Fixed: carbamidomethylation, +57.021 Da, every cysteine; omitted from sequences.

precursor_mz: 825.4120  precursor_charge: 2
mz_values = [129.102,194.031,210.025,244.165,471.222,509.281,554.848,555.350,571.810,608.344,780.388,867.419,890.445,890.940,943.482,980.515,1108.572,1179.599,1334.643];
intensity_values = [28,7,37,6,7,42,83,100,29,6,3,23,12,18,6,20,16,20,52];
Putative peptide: DGINAAQLSGDVPQHK
Confidence: very likely, 90%
Elemental formula: C69H112N22O25
Share of listed intensity explained: 32%
Organism: Pseudomonas putida
Observed mass: 1648.809 Da
Residues the ladder does not order: D1-A5, G10-D11, P13-K16
Assignments:
- 509.281: y4
- 608.344: y5
- 780.388: y7
- 867.419: y8
- 980.515: y9
- 1108.572: y10
- 1179.599: y11
- 471.222: b5
- 129.102: y1-18

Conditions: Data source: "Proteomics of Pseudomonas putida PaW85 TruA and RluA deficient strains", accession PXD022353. The sample analysed here came from Pseudomonas putida KT2440. Recorded for this sample: strain: PaW85 (KT2440 isogenic); material: whole cells; genotype: wild type; medium: M9 glucose + casamino acids; time: mid-log phase. The proteins were cleaved with trypsin. Spectra were acquired on LTQ Orbitrap XL.